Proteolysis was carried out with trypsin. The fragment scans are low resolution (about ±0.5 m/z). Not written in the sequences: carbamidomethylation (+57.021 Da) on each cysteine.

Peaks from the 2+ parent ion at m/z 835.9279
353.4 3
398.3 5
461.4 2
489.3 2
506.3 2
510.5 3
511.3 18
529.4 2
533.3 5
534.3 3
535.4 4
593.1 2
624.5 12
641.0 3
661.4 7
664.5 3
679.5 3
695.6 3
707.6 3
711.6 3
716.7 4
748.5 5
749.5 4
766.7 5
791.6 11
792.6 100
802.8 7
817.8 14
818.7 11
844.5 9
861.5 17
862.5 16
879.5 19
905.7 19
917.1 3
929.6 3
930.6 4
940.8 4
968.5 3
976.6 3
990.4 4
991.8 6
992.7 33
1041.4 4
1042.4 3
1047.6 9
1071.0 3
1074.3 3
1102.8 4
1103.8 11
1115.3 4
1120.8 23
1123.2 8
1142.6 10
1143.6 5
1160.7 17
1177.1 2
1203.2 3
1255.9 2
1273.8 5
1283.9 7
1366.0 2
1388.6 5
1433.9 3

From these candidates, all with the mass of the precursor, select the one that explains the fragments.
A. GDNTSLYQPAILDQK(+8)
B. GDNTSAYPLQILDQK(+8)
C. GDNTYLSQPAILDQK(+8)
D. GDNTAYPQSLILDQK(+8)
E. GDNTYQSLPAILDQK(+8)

E. Matched b and y fragment ions: 13 for A, 9 for B, 15 for C, 9 for D and 18 for E.

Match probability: 0.99
Annotated peaks: 792.6: y7+ | 992.7: y9+ | 1120.8: y10+ | 905.7: y8+ | 879.5: b8+ | 511.3: y4+ | 861.5: b8-H2O+ | 1160.7: b11+ | 624.5: y5+ | 1103.8: y10-NH3+ | 1142.6: b11-H2O+ | 1047.6: b10+ | 661.4: b6-H2O+ | 1283.9: y11+ | 398.3: y3+ | 748.5: b7-H2O+ | 533.3: b5-H2O+ | 1273.8: b12+ | 1102.8: y10-H2O+ | 679.5: b6+ | 695.6: y6+ | 976.6: b9+ | 1255.9: b12-H2O+